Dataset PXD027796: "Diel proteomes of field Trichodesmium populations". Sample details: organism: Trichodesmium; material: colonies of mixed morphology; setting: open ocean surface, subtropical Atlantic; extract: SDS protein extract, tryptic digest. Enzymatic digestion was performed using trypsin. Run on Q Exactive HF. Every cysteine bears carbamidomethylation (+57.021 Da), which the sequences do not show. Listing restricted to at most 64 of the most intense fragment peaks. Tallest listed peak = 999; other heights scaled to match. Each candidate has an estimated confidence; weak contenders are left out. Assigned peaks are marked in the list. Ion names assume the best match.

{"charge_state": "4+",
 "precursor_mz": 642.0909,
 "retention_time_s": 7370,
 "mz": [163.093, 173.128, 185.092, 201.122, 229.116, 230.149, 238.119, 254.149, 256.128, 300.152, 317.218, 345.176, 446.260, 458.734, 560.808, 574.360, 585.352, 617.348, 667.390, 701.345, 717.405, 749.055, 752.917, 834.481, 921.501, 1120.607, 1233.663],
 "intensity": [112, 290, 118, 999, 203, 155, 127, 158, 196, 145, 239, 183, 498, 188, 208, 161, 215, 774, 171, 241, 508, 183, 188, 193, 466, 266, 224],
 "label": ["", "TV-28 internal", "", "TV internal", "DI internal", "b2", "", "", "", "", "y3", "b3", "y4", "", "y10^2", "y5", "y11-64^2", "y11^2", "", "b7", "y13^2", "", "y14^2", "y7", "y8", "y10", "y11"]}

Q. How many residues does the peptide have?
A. The peptide has 25 residues.

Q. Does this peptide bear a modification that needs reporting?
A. Yes, it is modified: oxidation on M19.

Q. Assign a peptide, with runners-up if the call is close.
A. TKDIAGDGTTTATVLAQSM[Oxidation]IKEGLK
How sure: 99%

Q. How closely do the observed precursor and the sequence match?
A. The theoretical value, m/z 642.0915, yields a relative error of -0.9 ppm.

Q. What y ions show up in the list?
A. y3, y4, y5, y7, y8, y10, y11, y13 and y14.

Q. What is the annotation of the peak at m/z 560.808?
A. m/z 560.808 is assigned as y10^2, that is, the last 10 residues (AQSMIKEGLK), charge 2+.

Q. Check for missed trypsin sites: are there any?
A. 2 in total, after K2 and K21.